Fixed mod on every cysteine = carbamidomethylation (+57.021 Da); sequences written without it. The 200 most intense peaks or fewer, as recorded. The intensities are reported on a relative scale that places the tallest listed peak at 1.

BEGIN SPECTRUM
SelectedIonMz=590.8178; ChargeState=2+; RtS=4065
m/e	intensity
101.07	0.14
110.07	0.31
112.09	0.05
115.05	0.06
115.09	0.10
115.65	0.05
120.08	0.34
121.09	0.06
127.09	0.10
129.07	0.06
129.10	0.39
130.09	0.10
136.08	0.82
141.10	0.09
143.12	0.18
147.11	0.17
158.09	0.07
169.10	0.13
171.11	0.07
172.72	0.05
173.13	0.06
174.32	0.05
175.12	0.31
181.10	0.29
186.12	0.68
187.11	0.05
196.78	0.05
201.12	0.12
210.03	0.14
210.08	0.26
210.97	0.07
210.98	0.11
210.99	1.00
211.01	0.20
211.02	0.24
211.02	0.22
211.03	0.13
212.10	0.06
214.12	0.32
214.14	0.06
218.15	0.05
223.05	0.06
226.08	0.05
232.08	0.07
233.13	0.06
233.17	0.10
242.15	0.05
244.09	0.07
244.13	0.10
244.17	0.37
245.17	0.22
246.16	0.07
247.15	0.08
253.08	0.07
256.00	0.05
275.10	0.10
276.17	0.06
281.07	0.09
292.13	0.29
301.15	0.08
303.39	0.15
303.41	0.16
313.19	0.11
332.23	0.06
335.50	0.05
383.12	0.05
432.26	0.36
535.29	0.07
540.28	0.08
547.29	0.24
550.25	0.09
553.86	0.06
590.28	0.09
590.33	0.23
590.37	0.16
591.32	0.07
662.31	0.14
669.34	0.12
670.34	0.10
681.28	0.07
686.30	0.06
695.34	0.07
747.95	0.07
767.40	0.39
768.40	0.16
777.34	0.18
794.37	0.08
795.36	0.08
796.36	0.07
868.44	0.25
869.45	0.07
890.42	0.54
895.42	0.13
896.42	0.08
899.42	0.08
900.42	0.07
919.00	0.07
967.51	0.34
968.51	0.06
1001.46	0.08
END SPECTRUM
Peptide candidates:
#1 NVVTPYSSVSK (90%)
Modified residues: none | Elemental formula: C52H85N13O18 | Theoretical neutral mass: 1179.6136 Da | Precursor mass error: +6.3 ppm | Bond coverage: 4 of 10 | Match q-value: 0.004 | Protein match: Uncharacterized protein (Dmel\CG8543, Q9VS75)
Fragment annotation: y1-18 129.10, y1-17 130.09, imm(Y) 136.08, y1 147.11, a2 186.12, b2 214.12, b3 313.19, y7 767.40, y7 13C 768.40, y8 868.44, y8 13C 869.45, y9 967.51, y9 13C 968.51
Probably co-isolated: YQLDDDASVR/2 at m/z 591.28, with y1 175.12, b2 292.13, y4 432.26, y5 547.29, y6 662.31, y7 777.34, y8 890.42

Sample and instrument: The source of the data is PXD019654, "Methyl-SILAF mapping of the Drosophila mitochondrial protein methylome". Organism of origin: Drosophila melanogaster. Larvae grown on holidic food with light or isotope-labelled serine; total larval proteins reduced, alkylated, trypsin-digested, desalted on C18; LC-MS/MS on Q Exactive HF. Protein digestion was performed with trypsin. MS/MS fragmentation: HCD.